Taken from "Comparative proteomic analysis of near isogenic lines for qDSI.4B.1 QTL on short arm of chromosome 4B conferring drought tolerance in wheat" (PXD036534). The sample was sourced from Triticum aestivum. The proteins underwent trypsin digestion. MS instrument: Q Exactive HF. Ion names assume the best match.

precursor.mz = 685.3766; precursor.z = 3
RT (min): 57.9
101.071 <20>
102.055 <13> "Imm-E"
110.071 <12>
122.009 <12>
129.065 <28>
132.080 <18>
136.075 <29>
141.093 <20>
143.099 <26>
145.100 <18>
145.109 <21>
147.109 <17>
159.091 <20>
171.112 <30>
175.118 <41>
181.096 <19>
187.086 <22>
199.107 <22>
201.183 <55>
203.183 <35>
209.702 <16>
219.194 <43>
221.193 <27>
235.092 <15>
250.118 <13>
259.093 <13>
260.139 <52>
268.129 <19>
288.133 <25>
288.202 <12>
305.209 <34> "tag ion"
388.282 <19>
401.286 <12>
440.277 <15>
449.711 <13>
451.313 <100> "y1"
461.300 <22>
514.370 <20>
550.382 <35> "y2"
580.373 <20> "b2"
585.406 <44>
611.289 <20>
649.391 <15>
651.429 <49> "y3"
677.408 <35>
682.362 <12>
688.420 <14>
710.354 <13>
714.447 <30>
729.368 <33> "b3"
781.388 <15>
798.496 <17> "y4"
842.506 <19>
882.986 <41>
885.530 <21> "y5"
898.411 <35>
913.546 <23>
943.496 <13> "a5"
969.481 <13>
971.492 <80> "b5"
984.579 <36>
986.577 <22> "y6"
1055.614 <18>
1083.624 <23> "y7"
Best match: K[+304.2054]FC[+45.9877]LEPTSFTVK[+304.2054] (very likely)
Modifications: an iTRAQ 8-plex tag on K1, methylthio (MMTS) blocking on C3 and an iTRAQ 8-plex tag on K12 | Molecular formula: C80[13C]14H152N20[15N]2O24S2 | Theoretical neutral mass: 2053.1202 Da | Error: -5.9 ppm | Cleavages seen: 9 of 11 | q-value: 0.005 | Precursor neutral mass: 2053.108 Da | Order not fixed by the main ion series: K1-F2, L4-E5